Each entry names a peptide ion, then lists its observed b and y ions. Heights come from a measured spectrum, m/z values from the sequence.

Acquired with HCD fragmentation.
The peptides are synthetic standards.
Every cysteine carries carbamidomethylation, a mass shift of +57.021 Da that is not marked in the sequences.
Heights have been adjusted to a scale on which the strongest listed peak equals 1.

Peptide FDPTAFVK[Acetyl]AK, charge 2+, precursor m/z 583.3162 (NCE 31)
147.11/0.030 = y1
218.15/0.030 = y2
263.10/0.140 = b2
388.26/0.150 = y3
452.27/1.000 = y8(2+)
487.32/0.130 = y4
532.24/0.020 = b5
634.39/0.250 = y5
705.43/0.520 = y6
806.48/0.420 = y7
903.53/0.370 = y8
1018.56/0.040 = y9

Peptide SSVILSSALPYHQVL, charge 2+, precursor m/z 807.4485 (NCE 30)
274.14/0.380 = b3
359.23/0.150 = y3
387.22/0.430 = b4
496.29/0.340 = y4
500.31/0.160 = b5
745.41/0.100 = b8
756.40/1.000 = y6
869.49/0.280 = y7
940.53/0.200 = y8
1027.56/0.200 = y9
1114.59/0.530 = y10
1227.67/0.380 = y11
1340.76/0.130 = y12

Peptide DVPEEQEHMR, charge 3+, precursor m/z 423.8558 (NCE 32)
175.12/0.464 = y1
215.10/0.309 = b2
222.11/0.165 = y3(2+)
286.63/0.021 = y4(2+)
306.16/0.546 = y2
350.66/0.052 = y5(2+)
415.18/0.155 = y6(2+)
443.22/0.670 = y3
479.71/0.340 = y7(2+)
528.23/0.752 = y8(2+)
572.26/0.443 = y4
700.32/0.546 = y5
829.36/1.000 = y6
958.40/0.763 = y7

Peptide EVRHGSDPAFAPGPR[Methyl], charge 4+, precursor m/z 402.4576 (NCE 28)
189.13/0.070 = y1
220.63/0.470 = y4(2+)
286.19/0.120 = y2
343.21/0.290 = y3
385.22/0.010 = b3
391.18/0.590 = b7(2+)
439.71/0.500 = b8(2+)
440.26/1.000 = y4
475.23/0.720 = b9(2+)
511.30/0.080 = y5
548.76/0.090 = b10(2+)
584.28/0.020 = b11(2+)
658.37/0.030 = y6
666.33/0.010 = b6
781.36/0.360 = b7
949.45/0.220 = b9

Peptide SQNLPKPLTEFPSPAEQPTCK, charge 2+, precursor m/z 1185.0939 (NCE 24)
147.11/0.020 = y1
216.10/0.170 = b2
307.14/0.090 = y2
330.14/0.340 = b3
443.22/0.380 = b4
505.24/1.000 = y4
540.28/0.050 = b5
633.30/0.240 = y5
668.37/0.160 = b6
762.35/0.100 = y6
878.51/0.110 = b8
930.43/0.360 = y8
932.98/0.050 = b17(2+)
963.99/0.800 = y17(2+)
1020.53/0.150 = y18(2+)
1077.55/0.130 = y19(2+)
1108.60/0.250 = b10
1112.04/0.060 = b20(2+)
1114.52/0.470 = y10
1255.67/0.310 = b11
1261.59/0.310 = y11
1352.72/0.040 = b12
1390.63/0.090 = y12
1439.75/0.230 = b13
1491.68/0.120 = y13
1607.84/0.070 = b15
1701.82/0.410 = y15
1736.89/0.160 = b16
1829.91/0.040 = y16
1864.94/0.290 = b17
1926.96/0.200 = y17

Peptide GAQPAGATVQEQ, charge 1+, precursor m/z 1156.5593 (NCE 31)
129.07/0.070 = b2
147.08/0.130 = y1
257.12/0.170 = b3
354.18/0.160 = b4
404.18/0.330 = y3
425.21/0.220 = b5
482.24/0.160 = b6
553.27/0.310 = b7
654.32/0.220 = b8
675.33/0.110 = y6
732.35/0.090 = y7
753.39/0.340 = b9
881.45/0.140 = b10
900.44/1.000 = y9
1010.49/0.220 = b11

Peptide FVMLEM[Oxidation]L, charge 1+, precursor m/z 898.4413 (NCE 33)
247.14/1.000 = b2
279.14/0.730 = y2
378.18/0.750 = b3
408.18/0.230 = y3
491.27/0.130 = b4
521.26/0.080 = y4
620.31/0.110 = b5
652.30/0.110 = y5

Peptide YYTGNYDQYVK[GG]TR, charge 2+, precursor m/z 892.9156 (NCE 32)
175.12/0.160 = y1
276.17/0.300 = y2
327.13/0.370 = b2
428.18/0.090 = b3
485.20/0.020 = b4
518.30/0.590 = y3
593.80/0.020 = y8(2+)
599.25/0.060 = b5
617.37/0.490 = y4
729.85/0.080 = y11(2+)
762.31/0.030 = b6
780.44/0.560 = y5
908.49/0.750 = y6
1023.52/1.000 = y7
1186.59/0.590 = y8
1300.63/0.260 = y9
1357.65/0.570 = y10
1458.70/0.600 = y11

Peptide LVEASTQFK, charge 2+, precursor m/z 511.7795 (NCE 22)
147.11/0.020 = y1
213.16/0.640 = b2
294.18/0.030 = y2
342.20/0.100 = b3
405.70/0.040 = y7(2+)
413.24/0.040 = b4
422.24/0.020 = y3
455.24/0.060 = y8(2+)
523.29/0.040 = y4
610.32/0.120 = y5
681.36/0.210 = y6
810.40/1.000 = y7
909.47/0.060 = y8

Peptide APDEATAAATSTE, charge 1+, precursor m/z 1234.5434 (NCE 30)
169.10/0.070 = b2
284.12/0.140 = b3
413.17/1.000 = b4
437.19/0.070 = y4
484.20/0.380 = b5
585.25/0.470 = b6
656.29/0.720 = b7
727.33/0.670 = b8
798.36/0.300 = b9
899.41/0.100 = b10

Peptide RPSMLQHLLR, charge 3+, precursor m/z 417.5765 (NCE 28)
175.12/0.457 = y1
254.16/0.037 = b2
269.68/0.543 = y4(2+)
288.20/0.358 = y2
293.16/0.037 = b5(2+)
341.19/0.111 = b3
357.19/0.037 = b6(2+)
401.29/0.766 = y3
425.72/0.210 = b7(2+)
472.23/0.642 = b4
482.26/0.099 = b8(2+)
538.35/1.000 = y4
538.81/0.049 = b9(2+)
547.81/0.111 = y9(2+)
585.32/0.642 = b5
666.40/0.259 = y5
713.38/0.617 = b6
779.49/0.049 = y6
850.44/0.037 = b7
997.56/0.025 = y8

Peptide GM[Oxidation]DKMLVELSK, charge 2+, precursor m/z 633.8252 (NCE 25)
147.11/0.510 = y1
205.06/0.240 = b2
234.14/0.990 = y2
320.09/0.260 = b3
347.23/0.570 = y3
448.19/0.150 = b4
460.71/0.100 = b8(2+)
474.28/0.250 = y8(2+)
476.27/0.490 = y4
517.26/0.050 = b9(2+)
531.80/0.470 = y9(2+)
560.77/0.110 = b10(2+)
575.34/0.360 = y5
579.23/0.230 = b5
605.31/0.770 = y10(2+)
688.42/0.530 = y6
692.31/0.270 = b6
791.38/0.370 = b7
819.46/1.000 = y7
920.42/0.580 = b8
947.56/0.220 = y8
1033.51/0.440 = b9
1062.59/0.510 = y9
1120.54/0.210 = b10